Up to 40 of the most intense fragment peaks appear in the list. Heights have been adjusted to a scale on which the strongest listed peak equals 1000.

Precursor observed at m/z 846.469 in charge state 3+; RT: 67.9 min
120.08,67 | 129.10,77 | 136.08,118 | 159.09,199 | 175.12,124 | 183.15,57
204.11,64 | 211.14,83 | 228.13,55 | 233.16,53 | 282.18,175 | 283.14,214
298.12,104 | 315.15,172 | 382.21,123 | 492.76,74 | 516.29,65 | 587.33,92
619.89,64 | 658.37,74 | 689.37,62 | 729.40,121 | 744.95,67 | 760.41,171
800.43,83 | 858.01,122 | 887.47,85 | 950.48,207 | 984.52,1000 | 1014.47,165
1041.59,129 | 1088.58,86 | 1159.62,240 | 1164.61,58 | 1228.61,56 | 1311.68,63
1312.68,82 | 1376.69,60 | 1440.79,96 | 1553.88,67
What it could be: {"(+43.01)-GLSVPNVHGALAPLAIPSAAAAAAAAGR": 0.90}
PTMs: carbamylation on the N-terminus
Formula: C111H185N35O33
Share of listed intensity explained: 56%
Backbone bonds with an ion: 11 of 27
Protein: Polypyrimidine tract-binding protein 1 (PTBP1, P26599)
Species: Homo sapiens
Annotated peaks: 984.52 -> y12, 1159.62 -> b12, 283.14 -> b3-H2O, 282.18 -> int. LAP, 175.12 -> y1, 382.21 -> b4-H2O, 729.40 -> y9, 1440.79 -> b15, 587.33 -> y7, 1088.58 -> b11, 887.47 -> y11, 800.43 -> y10, 211.14 -> int. PL, 492.76 -> y12++, 658.37 -> y8, 1553.88 -> b16, 516.29 -> y6, 183.15 -> int. PL-CO

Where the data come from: Species of origin: Homo sapiens. Conditions of this sample: clinical group: histologically normal; time: adult; material: CD4+ T cells; extract: basic reversed-phase peptide fractionation; method: basic reversed-phase fractionation, LTQ Orbitrap Elite; fraction: 03. Ion dissociation was performed by HCD.